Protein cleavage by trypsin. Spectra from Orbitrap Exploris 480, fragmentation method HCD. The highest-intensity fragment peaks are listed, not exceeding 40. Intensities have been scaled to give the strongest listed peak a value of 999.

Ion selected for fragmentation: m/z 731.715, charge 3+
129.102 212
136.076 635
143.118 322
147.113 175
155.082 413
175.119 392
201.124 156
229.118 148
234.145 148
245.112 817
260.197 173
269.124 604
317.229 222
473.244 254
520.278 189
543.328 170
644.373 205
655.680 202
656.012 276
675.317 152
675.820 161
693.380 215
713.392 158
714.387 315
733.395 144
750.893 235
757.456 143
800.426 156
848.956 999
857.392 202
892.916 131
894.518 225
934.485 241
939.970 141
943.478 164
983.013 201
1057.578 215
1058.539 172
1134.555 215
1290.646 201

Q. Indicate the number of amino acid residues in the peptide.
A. Residue count: 19.

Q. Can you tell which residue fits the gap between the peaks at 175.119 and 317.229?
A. For a gap of 142.110, the match is lysine (K) with methylation, with residue mass 142.111.

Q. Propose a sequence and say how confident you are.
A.
  IDPGNPVDTNIYHLTPEK[Methyl]R (strong, 85%)

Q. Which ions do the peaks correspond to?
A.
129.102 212 n/a
136.076 635 immonium Y
143.118 322 n/a
147.113 175 n/a
155.082 413 internal PG
175.119 392 y1
201.124 156 a2
229.118 148 b2
234.145 148 n/a
245.112 817 n/a
260.197 173 n/a
269.124 604 internal PGN
317.229 222 y2
473.244 254 n/a
520.278 189 n/a
543.328 170 y4
644.373 205 y5
655.680 202 y17³⁺
656.012 276 y17³⁺ M+1
675.317 152 n/a
675.820 161 n/a
693.380 215 y11²⁺
713.392 158 n/a
714.387 315 n/a
733.395 144 n/a
750.893 235 y12²⁺
757.456 143 y6
800.426 156 y13²⁺
848.956 999 y14²⁺
857.392 202 n/a
892.916 131 n/a
894.518 225 y7
934.485 241 y16²⁺
939.970 141 n/a
943.478 164 n/a
983.013 201 y17²⁺
1057.578 215 y8
1058.539 172 n/a
1134.555 215 n/a
1290.646 201 n/a